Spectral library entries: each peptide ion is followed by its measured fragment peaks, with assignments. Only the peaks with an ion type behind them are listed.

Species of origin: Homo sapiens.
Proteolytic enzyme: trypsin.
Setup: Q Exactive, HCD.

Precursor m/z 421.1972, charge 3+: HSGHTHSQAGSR
101.07 3 Q immonium
110.07 100 H immonium
112.09 2 R-NH3 immonium
158.09 4 y1-NH3
167.09 14 int GH-CO
175.12 6 y1
195.09 9 int GH
197.10 4 a2
221.10 2 int HT-H2O
225.10 18 b2
239.11 4 int HT
264.11 2 b3-H2O
282.12 6 b3
319.17 3 y3
353.16 3 int HSQ
390.21 5 y4
391.18 2 a4
419.18 2 b4
501.24 2 y5-NH3
502.21 3 b5-H2O
518.27 4 y5
520.22 2 b5
605.30 10 y6
742.36 3 y7
Chance of being right: 99%

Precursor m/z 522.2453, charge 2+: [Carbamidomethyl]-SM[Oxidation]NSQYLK
101.07 20 Q immonium
117.07 53 a1
129.10 100 y1-H2O
130.09 47 y1-NH3
136.08 43 Y immonium
147.11 86 y1
228.10 13 b2-CH4SO
260.20 25 y2
292.10 11 b2
330.14 11 int NSQ
423.26 17 y3
551.32 4 y4
638.35 16 y5
752.40 40 y6
835.43 7 y7-CH4SO
Chance of being right: 85%

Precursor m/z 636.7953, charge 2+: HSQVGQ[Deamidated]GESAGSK
101.07 4 Q immonium
110.07 100 H immonium
117.07 6 int GS-CO
129.10 19 y1-H2O
130.09 6 y1-NH3
145.06 9 int GS
147.11 12 y1
159.08 3 int SA
187.07 3 int GQ[Deamidated]
197.10 7 a2
207.09 3 b2-H2O
216.10 7 int SQ
216.13 3 y2-H2O
225.10 35 b2
234.14 9 y2
291.17 10 y3
335.15 5 b3-H2O
353.16 9 b3
362.20 7 y4
424.23 3 a4
449.23 7 y5
452.23 7 b4
627.79 19 precursor-H2O 2+
821.37 17 y9
920.43 10 y10
1031.46 5 y11-NH3
1048.49 10 y11
1135.52 17 y12
Chance of being right: 95%